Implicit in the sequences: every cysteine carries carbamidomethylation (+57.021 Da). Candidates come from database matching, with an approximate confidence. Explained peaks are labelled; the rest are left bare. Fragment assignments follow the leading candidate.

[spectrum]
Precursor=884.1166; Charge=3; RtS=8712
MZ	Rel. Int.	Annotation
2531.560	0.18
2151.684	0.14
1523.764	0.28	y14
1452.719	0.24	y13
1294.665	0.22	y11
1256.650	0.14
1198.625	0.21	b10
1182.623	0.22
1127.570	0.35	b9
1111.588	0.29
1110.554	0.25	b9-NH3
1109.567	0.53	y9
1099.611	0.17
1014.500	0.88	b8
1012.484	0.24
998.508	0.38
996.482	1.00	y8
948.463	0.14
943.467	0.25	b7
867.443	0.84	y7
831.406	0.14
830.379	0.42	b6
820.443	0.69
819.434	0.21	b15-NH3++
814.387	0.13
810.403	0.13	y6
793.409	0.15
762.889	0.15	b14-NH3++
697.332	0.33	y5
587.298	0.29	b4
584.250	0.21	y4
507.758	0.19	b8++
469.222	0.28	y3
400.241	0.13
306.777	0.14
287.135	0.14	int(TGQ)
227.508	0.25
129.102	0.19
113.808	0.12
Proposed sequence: RLW[Oxidation]DQDIAIAGTGQIEGLLDYMR
ID confidence: 0.70
Close rivals: none
Neutral mass: 2649.328 Da

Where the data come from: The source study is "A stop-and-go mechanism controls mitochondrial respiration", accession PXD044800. Sample source (organism): Saccharomyces cerevisiae. Sample conditions: material: mitochondria. Digestion protease: trypsin. Mass spectrometer: Orbitrap Exploris 480.